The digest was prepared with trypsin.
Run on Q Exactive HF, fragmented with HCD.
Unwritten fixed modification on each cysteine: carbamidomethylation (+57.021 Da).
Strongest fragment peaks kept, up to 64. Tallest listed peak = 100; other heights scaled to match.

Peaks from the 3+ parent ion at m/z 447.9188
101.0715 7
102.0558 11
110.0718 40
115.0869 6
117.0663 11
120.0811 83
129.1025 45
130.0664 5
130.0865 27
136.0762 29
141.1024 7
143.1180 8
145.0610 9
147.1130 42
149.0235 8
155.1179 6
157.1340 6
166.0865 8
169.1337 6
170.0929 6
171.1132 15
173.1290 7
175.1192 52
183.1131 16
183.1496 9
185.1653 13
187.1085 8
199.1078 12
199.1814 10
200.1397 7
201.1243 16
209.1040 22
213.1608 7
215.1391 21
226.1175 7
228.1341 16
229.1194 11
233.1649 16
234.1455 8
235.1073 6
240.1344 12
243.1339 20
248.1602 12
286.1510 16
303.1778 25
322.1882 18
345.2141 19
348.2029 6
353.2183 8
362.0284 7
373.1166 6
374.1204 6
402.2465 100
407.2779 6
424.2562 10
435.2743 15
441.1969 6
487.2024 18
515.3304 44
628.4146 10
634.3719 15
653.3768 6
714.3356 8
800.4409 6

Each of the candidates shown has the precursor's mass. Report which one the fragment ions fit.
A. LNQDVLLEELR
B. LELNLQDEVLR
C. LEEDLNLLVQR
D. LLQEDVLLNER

Which one? C, LEEDLNLLVQR.

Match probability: 99%
Explained peaks:
y1+	175.1192
y2+	303.1778
y3+	402.2465
y4+	515.3304
y5+	628.4146
b2+	243.1339
b4+	487.2024
b6+	714.3356
y2-NH3+	286.1510
a2+	215.1391
int. EED	374.1204
immonium Q	101.0715
immonium E	102.0558